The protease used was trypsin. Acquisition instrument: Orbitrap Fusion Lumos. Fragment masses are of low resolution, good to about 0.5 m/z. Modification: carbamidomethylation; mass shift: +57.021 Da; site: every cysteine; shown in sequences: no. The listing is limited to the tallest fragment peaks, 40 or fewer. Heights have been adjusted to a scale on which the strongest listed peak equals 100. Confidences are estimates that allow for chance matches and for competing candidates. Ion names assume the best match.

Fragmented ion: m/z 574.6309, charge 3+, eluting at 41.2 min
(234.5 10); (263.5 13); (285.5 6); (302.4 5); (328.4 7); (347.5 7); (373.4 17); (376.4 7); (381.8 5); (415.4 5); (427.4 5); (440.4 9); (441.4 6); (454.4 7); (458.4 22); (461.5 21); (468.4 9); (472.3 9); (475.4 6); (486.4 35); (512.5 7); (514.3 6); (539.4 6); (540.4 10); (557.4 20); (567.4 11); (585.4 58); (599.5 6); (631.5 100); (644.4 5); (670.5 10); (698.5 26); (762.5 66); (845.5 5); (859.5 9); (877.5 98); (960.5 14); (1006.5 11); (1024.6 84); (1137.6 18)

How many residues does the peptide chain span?
16 residues.

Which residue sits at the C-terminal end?
Lysine (K)

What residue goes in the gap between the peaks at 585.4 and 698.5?
The two peaks differ by 113.1; this matches leucine or isoleucine (L/I), residue mass 113.1.

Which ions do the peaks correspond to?
y3 = 347.5; y4 = 461.5; y6 = 631.5; y7 = 762.5; y7++ = 381.8; y8 = 877.5; y9 = 1024.6; y10 = 1137.6; b4 = 373.4; b5 = 486.4; b6 = 585.4; b7 = 698.5; b8 = 845.5; b9 = 960.5; y8-H2O = 859.5; b5-H2O = 468.4; b6-H2O = 567.4; a5 = 458.4; a7 = 670.5; a6 or y5-NH3 = 557.4

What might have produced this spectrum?
AGEDIVIFDMGLNLSK
Confidence: near certain, 99%
Could also be: nothing close